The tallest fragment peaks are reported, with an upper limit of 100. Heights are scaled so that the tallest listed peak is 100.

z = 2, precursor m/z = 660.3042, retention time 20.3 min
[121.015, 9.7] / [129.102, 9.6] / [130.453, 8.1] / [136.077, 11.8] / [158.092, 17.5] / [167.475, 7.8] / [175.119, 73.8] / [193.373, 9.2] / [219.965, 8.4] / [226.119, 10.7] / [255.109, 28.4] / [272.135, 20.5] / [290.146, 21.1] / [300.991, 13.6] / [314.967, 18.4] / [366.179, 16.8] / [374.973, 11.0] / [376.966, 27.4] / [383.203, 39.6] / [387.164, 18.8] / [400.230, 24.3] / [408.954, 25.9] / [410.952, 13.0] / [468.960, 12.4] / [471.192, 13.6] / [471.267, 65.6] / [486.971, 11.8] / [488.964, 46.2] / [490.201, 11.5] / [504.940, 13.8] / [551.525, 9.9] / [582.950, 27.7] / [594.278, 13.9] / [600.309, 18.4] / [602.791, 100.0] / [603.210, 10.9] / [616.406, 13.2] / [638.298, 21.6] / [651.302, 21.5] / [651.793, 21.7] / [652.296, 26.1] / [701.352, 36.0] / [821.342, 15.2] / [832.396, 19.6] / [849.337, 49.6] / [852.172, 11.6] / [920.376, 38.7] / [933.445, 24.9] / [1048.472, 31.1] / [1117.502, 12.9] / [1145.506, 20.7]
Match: DRDTMTEAPQR
Confidence in the match: 99%
Not ruled out: none in contention
Monoisotopic mass: 1318.5936 Da
Backbone bonds with an ion: 9 of 10
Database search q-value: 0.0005
Protein match: Dynein (PTSG_10104, F2UPH9)
Location: 244-254
Organism: Salpingoeca rosetta
Measured neutral mass: 1318.594 Da
Labelled peaks: y1 = 175.12, y3 = 400.23, y4 = 471.27, y5 = 600.31, y6 = 701.35, y7 = 832.40, y8 = 933.45, y9 = 1048.47, y10²⁺ = 602.79, b2 = 272.14, b3 = 387.16, b7 = 849.34, b8 = 920.38, y1-NH3 = 158.09, y3-NH3 = 383.20, y10-NH3²⁺ = 594.28, b2-NH3 = 255.11, a7 = 821.34, prec-H2O²⁺ = 651.30, prec-NH3²⁺ = 651.79, int PQ = 226.12, prec-NH3²⁺ M+1 = 652.30

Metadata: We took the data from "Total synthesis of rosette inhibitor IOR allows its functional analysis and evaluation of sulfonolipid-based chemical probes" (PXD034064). Proteolysis was carried out with trypsin.